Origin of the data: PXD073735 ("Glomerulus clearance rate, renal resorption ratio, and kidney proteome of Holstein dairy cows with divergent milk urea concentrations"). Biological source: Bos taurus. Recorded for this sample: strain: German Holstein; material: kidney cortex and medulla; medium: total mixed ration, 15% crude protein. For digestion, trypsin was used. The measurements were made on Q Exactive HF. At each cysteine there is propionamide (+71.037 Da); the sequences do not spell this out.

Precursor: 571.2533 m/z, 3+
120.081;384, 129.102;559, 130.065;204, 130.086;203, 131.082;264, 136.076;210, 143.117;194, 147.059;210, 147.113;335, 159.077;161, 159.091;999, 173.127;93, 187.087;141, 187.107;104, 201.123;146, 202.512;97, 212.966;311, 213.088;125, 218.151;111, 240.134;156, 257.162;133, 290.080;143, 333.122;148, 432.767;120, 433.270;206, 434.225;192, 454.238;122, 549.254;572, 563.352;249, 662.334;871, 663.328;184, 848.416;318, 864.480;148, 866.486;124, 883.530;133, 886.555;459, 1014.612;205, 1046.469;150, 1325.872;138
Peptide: SACDTVDTWLDDTAK, almost certain, 99%
Modifications: only the fixed ones | Monoisotopic mass: 1710.7407 Da | Precursor error: -1.5 ppm | Bond coverage: 8 of 14 | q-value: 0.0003 | Taxon: Bos taurus
Peaks accounted for:
mz,ion
147.113,y_1+
218.151,y_2+
434.225,y_4+
549.254,y_5+
662.334,y_6+
848.416,y_7+
159.077,b_2+
333.122,b_3+
129.102,y_1-H2O+
130.086,y_1-NH3+
201.123,y_2-NH3+
1046.469,y_9-H2O+
131.082,a_2+
290.080,int CD
159.091,immonium W